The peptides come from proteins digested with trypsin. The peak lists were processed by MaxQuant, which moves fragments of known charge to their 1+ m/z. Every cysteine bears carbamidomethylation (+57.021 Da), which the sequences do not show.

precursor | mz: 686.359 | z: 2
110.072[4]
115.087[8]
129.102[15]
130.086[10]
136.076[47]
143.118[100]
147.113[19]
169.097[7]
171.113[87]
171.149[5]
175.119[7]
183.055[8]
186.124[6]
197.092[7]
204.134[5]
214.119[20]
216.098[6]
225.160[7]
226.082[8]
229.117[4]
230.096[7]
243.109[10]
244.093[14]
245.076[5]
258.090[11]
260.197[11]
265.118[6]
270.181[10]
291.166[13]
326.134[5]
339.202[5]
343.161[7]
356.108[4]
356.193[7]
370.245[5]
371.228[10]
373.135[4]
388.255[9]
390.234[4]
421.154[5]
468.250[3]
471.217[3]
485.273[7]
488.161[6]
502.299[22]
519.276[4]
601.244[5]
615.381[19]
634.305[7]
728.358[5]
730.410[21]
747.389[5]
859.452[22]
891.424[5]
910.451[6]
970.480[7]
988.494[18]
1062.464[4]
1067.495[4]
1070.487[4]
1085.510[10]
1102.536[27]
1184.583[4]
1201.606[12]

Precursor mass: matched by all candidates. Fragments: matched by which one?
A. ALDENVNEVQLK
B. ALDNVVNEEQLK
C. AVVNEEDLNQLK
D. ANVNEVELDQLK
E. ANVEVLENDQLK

Select C (AVVNEEDLNQLK). Matched ions (b and y): 4 for A, 4 for B, 12 for C, 3 for D and 4 for E.

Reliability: 99%
Labelled peaks:
- 143.118: a2
- 171.113: b2
- 1102.536: y9
- 859.452: y7
- 502.299: y4
- 730.410: y6
- 214.119: internal-VN
- 615.381: y5
- 147.113: y1
- 988.494: y8
- 129.102: y1-18
- 244.093: internal-NE
- 1201.606: y10
- 260.197: y2
- 371.228: y3-17
- 243.109: internal-NQ
- 270.181: b3
- 1085.510: y9-17
- 130.086: y1-17
- 388.255: y3
- 226.082: internal-NE-18
- 485.273: y4-17
- 356.193: internal-LNQ
- 343.161: internal-VNE
- 970.480: y8-18
- 216.098: internal-NE-28
- 488.161: internal-NEED
- 186.124: internal-VN-28
- 370.245: y3-18
- 245.076: internal-ED
- 373.135: internal-NEE
- 1184.583: y10-17
- 229.117: internal-DL
- 471.217: internal-DLNQ